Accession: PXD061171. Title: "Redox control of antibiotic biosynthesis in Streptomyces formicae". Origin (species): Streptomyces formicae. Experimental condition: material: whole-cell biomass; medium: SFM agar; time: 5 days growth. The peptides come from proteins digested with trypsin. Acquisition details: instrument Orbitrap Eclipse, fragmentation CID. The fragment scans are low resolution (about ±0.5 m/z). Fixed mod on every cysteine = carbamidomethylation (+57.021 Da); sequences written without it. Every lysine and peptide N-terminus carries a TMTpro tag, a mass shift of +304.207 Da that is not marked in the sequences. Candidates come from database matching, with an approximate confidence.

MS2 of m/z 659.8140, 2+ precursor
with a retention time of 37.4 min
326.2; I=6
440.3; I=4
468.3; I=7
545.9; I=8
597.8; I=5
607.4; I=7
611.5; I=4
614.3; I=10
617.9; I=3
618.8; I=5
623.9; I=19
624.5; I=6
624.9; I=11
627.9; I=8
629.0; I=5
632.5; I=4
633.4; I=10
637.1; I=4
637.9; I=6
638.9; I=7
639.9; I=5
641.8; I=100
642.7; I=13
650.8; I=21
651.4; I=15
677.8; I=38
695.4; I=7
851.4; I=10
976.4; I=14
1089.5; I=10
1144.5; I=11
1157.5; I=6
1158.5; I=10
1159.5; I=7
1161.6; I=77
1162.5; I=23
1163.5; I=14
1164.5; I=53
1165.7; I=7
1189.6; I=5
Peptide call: YTCSCPAR
Reliability: 50%
Observed mass: 1317.613 Da
Peak identities: 326.2 is y_3-NH3, 440.3 is a_1, 468.3 is b_1, 650.8 is p-H2O++, 851.4 is y_7, 976.4 is b_5, 1144.5 is b_7